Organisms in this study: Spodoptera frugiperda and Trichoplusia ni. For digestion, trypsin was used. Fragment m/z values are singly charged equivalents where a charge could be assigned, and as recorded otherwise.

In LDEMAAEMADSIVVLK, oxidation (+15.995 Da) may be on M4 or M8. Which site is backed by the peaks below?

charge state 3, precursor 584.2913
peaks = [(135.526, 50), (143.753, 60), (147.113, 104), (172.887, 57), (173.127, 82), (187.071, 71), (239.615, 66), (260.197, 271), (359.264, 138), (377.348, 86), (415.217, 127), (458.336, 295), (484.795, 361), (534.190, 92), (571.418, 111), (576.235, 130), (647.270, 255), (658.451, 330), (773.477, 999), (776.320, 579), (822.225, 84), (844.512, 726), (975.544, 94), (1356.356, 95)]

LDEM[+15.9949]AAEMADSIVVLK, with M4 as the site. Fits M4, not M8: b5 at 576.235, b6 at 647.270 and b7 at 776.320.

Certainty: 0.99
Assigned peaks:
ion	m/z
y1	147.113
AD internal	187.071
y2	260.197
y3	359.264
DSIV internal	415.217
y4	458.336
y5	571.418
b5	576.235
b6	647.270
y6	658.451
y7	773.477
b7	776.320
y8	844.512
y9	975.544